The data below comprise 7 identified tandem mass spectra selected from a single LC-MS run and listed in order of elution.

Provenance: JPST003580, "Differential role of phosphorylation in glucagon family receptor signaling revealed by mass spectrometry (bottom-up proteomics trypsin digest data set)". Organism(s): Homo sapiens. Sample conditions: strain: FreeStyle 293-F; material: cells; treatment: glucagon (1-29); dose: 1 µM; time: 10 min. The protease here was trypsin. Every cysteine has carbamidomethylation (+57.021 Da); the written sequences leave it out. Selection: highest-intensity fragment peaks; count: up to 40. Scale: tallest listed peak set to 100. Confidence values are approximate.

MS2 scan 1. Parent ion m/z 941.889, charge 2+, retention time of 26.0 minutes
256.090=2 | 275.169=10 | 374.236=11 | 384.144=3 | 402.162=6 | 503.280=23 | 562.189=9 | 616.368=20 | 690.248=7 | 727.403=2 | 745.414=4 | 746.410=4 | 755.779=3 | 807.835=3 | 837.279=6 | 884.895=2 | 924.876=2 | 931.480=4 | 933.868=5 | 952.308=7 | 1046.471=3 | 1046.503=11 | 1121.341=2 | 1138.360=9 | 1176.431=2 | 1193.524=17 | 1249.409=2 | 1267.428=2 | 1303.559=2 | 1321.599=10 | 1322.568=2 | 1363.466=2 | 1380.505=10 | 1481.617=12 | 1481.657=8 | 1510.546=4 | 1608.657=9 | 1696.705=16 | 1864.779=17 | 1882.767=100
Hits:
1. DASQCQM[Oxidation]DGEEIEVQK	confident
Matched peaks: 1882.767 prec, 503.280 y4, 616.368 y5, 1193.524 y10, 1696.705 y14, 1481.617 y12, 1046.503 y9, 374.236 y3, 275.169 y2, 1380.505 b12, 1321.599 y11, 562.189 b5, 1138.360 b10, 690.248 b6, 952.308 b8, 402.162 b4, 837.279 b7, 931.480 y8, 745.414 y6, 384.144 b4-H2O, 1303.559 y11-H2O, 1121.341 b10-NH3, 1249.409 b11-H2O, 1267.428 b11, 256.090 b3-H2O, 727.403 y6-H2O, 1363.466 b12-NH3

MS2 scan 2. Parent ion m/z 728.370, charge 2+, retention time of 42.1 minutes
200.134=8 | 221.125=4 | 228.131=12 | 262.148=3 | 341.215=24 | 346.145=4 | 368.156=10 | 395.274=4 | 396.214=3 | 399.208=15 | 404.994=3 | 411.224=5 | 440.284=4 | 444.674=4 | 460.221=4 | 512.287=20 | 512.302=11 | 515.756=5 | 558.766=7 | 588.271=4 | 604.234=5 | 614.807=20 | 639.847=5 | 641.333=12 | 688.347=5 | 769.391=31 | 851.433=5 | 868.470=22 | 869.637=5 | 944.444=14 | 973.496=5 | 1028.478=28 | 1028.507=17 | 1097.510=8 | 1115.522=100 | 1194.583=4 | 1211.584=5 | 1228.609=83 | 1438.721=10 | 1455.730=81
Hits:
1. NLLSCVQEIHSR	confident
Matched peaks: 1115.522 y9, 1228.609 y10, 1455.730 prec, 769.391 y6, 341.215 b3, 868.470 y7, 614.807 y10++, 512.287 y4, 1028.507 y8, 399.208 y3, 944.444 b8, 641.333 y5, 228.131 b2, 1097.510 y9-H2O, 851.433 y7-NH3, 411.224 b4-NH3, 1211.584 y10-NH3, 588.271 b5, 460.221 internal LSCV, 1194.583 b10, 262.148 y2

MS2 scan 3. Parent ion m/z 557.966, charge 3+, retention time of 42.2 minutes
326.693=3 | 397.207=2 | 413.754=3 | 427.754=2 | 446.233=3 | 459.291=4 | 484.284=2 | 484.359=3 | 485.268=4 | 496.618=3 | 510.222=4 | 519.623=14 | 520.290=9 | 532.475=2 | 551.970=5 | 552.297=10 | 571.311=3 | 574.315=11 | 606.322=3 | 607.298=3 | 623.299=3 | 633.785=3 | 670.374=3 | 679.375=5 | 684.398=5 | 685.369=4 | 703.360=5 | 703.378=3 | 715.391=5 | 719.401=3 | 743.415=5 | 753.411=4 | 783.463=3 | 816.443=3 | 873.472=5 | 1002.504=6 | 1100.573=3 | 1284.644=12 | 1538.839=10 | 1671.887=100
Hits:
1. DAKNKLEGLEDALQK	confident
Matched peaks: 1671.887 prec, 519.623 y14+++, 1284.644 b12, 574.315 y5, 1538.839 y14-H2O, 552.297 prec-NH3+++, 1002.504 y9, 873.472 y8, 703.360 y6, 743.415 y13++, 679.375 y12++, 551.970 prec-H2O+++, 459.291 y4, 485.268 b9++, 670.374 y12-H2O++, 607.298 b11++, 816.443 y7, 326.693 b6-H2O++

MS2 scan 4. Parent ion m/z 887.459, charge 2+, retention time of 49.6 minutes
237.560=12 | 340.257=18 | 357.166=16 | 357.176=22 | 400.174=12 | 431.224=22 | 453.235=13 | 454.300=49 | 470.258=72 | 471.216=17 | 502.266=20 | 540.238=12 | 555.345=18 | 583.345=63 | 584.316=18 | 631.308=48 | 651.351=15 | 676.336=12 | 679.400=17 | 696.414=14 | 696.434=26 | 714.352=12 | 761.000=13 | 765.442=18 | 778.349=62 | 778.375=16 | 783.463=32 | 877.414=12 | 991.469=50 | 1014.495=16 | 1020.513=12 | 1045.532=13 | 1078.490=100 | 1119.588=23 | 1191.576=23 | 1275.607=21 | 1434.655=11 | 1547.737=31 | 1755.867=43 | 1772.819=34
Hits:
1. LIINELSNVM[Oxidation]EANAAR	confident
Matched peaks: 1078.490 y10, 470.258 internal IINE, 583.345 b5, 778.349 y7, 991.469 y9, 454.300 b4, 631.308 y6, 783.463 b7, 1547.737 y14, 696.434 b6, 1191.576 y11, 357.176 internal INE, 502.266 y5, 340.257 b3, 555.345 a5, 765.442 b7-H2O, 679.400 b6-NH3, 1014.495 y10-CH4SO, 714.352 y7-CH4SO, 877.414 y8, 1434.655 y13

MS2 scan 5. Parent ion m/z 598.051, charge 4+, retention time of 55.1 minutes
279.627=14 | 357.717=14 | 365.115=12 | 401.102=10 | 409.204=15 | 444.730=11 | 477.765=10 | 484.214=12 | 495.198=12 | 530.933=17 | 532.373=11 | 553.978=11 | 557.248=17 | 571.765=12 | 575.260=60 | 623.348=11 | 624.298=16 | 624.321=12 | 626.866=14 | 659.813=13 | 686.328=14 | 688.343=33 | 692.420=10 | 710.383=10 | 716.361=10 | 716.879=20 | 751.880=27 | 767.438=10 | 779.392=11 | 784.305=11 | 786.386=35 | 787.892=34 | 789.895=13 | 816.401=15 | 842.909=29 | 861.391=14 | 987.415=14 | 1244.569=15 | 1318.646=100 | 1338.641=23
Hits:
1. KQCASLQAAIADAEQRGEMALK	probable
Matched peaks: 1318.646 y12, 575.260 b5, 688.343 b6, 842.909 y16-NH3++, 751.880 y14++, 557.248 b5-H2O, 624.298 y11++, 816.401 b7, 659.813 y12++, 716.361 y13++

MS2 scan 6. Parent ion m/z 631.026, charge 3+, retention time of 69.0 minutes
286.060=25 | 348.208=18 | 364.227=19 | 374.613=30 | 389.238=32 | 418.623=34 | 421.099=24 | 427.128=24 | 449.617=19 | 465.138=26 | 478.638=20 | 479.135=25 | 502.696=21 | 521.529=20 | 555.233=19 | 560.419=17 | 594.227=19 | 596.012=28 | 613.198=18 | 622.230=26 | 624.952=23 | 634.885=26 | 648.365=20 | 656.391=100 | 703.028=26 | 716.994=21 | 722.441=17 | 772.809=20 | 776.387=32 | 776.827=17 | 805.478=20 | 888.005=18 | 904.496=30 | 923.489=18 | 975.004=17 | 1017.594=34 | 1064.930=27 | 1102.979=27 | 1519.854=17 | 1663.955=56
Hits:
1. VQWPLHILFTPAVLEK	probable
Matched peaks: 656.391 y6, 1663.955 y14, 1017.594 y9, 389.238 y3, 904.496 y8, 888.005 y15-NH3++

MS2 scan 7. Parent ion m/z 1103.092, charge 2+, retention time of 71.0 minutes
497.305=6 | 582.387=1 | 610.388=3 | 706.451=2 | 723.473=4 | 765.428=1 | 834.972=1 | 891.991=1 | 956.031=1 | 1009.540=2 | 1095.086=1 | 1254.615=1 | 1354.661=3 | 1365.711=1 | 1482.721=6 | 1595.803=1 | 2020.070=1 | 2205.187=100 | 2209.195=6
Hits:
1. ALLQAILQTEDMLKVYEAR	probable
Matched peaks: 2205.187 prec, 497.305 b5, 1482.721 y12, 723.473 b7, 1354.661 y11, 610.388 b6, 1009.540 y8, 706.451 b7-NH3, 1595.803 y13, 765.428 y6